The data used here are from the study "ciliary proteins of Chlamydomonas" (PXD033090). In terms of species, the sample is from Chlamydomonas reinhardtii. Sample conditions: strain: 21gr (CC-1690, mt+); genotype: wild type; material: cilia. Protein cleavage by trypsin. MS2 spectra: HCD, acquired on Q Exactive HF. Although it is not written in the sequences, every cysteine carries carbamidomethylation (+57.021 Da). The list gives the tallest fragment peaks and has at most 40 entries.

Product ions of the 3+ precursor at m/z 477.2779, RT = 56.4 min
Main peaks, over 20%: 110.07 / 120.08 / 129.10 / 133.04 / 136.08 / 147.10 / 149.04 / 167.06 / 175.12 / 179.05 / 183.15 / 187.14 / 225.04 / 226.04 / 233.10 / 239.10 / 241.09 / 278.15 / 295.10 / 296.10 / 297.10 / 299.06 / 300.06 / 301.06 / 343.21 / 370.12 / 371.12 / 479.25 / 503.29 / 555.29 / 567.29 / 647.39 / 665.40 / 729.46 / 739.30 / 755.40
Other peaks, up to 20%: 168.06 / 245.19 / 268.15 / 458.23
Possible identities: {"KPLPAGTPLPDAPR": "probable"}
Calculated monoisotopic mass: 1428.8089 Da
Intensity explained: 21%
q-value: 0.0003
Protein: Uncharacterized protein (CHLRE_14g612250v5, A0A2K3CXB9)
Position in protein: 277-290
Cleavage: one end was not made by the enzyme
Residues the ladder does not order: K1-T7, P8-L9, A12-P13
Fragment annotation: 175.12 [y1] | 343.21 [y3] | 458.23 [y4] | 555.29 [y5] | 278.15 [y5 2+] | 665.40 [b7] | 647.39 [b7-H2O]